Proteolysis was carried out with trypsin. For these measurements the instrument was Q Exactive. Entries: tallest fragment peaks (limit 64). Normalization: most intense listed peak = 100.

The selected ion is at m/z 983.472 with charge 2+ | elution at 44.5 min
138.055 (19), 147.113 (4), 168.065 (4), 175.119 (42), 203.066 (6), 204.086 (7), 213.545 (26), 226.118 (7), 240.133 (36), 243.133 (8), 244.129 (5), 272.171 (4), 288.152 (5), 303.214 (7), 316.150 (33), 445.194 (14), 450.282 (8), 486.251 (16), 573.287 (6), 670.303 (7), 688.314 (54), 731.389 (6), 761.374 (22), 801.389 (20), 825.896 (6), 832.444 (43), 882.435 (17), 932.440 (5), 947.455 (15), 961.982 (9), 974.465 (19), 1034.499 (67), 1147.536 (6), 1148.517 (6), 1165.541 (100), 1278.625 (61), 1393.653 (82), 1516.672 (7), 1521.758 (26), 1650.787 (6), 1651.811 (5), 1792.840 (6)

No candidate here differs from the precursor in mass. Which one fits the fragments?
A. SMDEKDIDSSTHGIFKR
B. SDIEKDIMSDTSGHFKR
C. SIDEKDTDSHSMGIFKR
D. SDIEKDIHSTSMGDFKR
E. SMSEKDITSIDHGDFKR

B, which is SDIEKDIMSDTSGHFKR. Totals of matched b and y ions: 4 for A, 20 for B, 14 for C, 18 for D and 4 for E.

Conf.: 99%
Peak annotations:
- y1, 175.12
- y2, 303.21
- y3, 450.28
- y6, 731.39
- y7, 832.44
- y9, 1034.50
- y10, 1165.54
- y11, 1278.63
- y12, 1393.65
- y13, 1521.76
- y13++, 761.37
- y14, 1650.79
- y14++, 825.90
- y15++, 882.44
- b2, 203.07
- b3, 316.15
- b4, 445.19
- b5, 573.29
- b6, 688.31
- b8, 932.44
- y10-H2O, 1147.54
- y10-NH3, 1148.52
- b6-H2O, 670.30
- a3, 288.15
- parent-H2O++, 974.47
- internal IE, 243.13
- internal KD, 244.13